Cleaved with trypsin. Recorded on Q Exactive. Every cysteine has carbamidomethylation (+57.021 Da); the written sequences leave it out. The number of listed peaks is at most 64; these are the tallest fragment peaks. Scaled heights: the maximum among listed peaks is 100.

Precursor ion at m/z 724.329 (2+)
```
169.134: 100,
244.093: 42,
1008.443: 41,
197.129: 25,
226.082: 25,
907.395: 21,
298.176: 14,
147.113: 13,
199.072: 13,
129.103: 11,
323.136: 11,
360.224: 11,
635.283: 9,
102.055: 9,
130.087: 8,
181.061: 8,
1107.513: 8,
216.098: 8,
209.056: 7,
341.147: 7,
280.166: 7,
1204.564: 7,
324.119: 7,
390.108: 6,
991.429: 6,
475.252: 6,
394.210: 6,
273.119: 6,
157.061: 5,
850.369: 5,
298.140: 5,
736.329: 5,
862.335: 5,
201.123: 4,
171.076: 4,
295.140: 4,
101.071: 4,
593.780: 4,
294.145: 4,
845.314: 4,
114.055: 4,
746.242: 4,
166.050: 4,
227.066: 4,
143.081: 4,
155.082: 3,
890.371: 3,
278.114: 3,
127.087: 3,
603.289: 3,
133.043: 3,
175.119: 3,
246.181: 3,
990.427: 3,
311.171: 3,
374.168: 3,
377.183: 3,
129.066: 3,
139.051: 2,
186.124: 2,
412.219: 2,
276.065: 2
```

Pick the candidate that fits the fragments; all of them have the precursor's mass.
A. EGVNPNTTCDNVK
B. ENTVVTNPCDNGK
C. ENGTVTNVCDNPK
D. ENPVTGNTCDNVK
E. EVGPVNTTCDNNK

It's D: ENPVTGNTCDNVK.

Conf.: 99%
Fragment assignments:
  102.055 a1
  129.103 y1-H2O
  130.087 y1-NH3
  133.043 Imm-C(cam)
  147.113 y1
  169.134 int PV-CO
  197.129 int PV
  201.123 int VT
  216.098 a2
  226.082 b2-H2O
  227.066 b2-NH3
  244.093 b2
  246.181 y2
  273.119 int TGN
  276.065 int CD
  280.166 int PVT-H2O
  298.176 int PVT
  311.171 int NPV
  323.136 b3-H2O
  324.119 b3-NH3
  341.147 b3
  360.224 y3
  374.168 int TGNT
  390.108 int CDN
  412.219 int NPVT
  475.252 y4
  593.780 y11-H2O++
  635.283 y5
  736.329 y6
  850.369 y7
  890.371 y8-NH3
  907.395 y8
  990.427 y9-H2O
  1008.443 y9
  1107.513 y10
  1204.564 y11